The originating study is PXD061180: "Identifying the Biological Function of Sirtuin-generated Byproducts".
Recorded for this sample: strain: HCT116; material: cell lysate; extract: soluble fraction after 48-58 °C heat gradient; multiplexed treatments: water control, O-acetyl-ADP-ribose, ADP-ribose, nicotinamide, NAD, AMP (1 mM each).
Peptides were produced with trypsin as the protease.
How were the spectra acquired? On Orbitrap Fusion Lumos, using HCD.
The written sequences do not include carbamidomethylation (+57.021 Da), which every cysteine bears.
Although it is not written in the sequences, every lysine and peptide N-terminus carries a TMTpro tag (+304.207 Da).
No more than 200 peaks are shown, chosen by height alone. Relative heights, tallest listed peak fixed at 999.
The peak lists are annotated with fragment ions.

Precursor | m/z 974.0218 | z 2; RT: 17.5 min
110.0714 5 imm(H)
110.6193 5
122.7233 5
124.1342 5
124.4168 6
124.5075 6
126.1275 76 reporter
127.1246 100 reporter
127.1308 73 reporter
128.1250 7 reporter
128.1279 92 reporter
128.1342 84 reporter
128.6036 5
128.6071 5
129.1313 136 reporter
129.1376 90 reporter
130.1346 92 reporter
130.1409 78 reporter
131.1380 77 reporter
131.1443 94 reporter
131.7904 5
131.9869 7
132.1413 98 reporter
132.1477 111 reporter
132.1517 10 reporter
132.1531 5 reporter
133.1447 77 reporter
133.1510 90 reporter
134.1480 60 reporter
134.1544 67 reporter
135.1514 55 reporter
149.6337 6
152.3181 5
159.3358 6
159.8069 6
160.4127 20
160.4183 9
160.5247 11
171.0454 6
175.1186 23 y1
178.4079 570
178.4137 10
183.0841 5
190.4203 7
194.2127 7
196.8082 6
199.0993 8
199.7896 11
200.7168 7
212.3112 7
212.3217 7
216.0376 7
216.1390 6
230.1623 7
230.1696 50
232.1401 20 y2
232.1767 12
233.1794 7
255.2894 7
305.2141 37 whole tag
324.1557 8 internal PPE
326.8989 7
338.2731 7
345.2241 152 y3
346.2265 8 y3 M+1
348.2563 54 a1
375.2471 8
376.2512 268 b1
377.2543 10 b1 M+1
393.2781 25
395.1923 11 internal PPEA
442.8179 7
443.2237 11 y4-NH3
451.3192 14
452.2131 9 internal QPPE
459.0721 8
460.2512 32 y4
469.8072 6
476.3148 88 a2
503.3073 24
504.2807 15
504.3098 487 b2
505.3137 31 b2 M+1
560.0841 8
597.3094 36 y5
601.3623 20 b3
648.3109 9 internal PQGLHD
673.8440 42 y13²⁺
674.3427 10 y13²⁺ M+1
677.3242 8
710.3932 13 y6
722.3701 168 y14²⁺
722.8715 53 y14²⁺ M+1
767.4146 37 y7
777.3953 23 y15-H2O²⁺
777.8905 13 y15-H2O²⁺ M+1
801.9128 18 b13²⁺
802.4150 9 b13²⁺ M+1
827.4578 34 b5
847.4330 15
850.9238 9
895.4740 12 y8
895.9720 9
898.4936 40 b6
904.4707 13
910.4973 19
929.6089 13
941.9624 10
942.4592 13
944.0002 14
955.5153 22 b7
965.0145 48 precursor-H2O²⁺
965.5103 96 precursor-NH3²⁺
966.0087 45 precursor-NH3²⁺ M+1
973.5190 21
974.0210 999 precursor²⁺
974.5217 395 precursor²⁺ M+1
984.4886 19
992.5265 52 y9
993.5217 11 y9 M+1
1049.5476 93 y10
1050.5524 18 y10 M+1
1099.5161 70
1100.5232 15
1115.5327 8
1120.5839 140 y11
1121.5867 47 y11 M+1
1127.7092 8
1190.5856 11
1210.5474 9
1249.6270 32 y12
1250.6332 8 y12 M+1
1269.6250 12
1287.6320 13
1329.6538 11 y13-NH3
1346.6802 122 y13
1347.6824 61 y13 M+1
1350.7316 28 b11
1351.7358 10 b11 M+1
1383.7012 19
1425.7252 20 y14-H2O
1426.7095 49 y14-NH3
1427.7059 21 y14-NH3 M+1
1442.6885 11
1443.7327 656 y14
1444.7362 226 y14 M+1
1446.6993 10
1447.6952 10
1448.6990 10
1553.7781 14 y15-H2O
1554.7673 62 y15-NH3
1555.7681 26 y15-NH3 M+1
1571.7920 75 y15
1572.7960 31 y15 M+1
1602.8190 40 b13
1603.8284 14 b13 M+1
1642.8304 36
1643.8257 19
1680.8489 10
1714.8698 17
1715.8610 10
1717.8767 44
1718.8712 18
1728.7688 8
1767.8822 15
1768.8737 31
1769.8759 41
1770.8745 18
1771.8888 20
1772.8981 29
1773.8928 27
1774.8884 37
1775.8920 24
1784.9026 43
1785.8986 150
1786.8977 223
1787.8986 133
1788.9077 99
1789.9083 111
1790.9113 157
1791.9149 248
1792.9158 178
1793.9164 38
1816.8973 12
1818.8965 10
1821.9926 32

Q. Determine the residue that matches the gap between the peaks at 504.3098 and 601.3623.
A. The difference is 97.0525, which corresponds to proline (P), residue mass 97.0528.

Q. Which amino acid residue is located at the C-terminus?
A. That is arginine (R).

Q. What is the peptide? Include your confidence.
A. AQPPEAGPQGLHDLGR, 0.99

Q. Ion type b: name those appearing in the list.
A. b1, b2, b3, b5, b6, b7, b11 and b13.

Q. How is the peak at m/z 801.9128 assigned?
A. Identity of m/z 801.9128: b13²⁺ - the first 13 residues (AQPPEAGPQGLHD), charge 2+.

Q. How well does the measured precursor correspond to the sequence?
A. The computed m/z is 974.0220; the error is therefore -0.2 ppm.

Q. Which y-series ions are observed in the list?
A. y1, y2, y3, y4, y5, y6, y7, y8, y9, y10, y11, y12, y13, y14 and y15.